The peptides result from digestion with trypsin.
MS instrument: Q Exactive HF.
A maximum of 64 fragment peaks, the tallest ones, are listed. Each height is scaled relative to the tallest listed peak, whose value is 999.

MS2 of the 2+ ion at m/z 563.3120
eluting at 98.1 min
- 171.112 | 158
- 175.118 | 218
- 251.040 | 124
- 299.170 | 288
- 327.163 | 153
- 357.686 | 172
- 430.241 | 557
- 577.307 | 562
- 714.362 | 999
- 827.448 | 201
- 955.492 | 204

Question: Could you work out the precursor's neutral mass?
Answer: Take the m/z, subtract 1.00728, multiply what remains by 2, and you get 1124.609 Da.

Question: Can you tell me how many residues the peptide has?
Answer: Peptide length = 10 residues.

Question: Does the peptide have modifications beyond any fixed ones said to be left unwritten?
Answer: The answer is no.

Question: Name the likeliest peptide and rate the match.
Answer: GIQIHFSPAR
Estimated probability: 99%
Also possible: none in contention

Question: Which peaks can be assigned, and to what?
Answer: 175.118 -> y(1) | 430.241 -> y(4) | 577.307 -> y(5) | 714.362 -> y(6) | 357.686 -> y(6)++ | 827.448 -> y(7) | 171.112 -> b(2) | 299.170 -> b(3)

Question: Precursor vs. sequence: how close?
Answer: The mass error is +0.3 ppm, as the calculated m/z is 563.3118.

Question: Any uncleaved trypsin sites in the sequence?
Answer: Count: 0.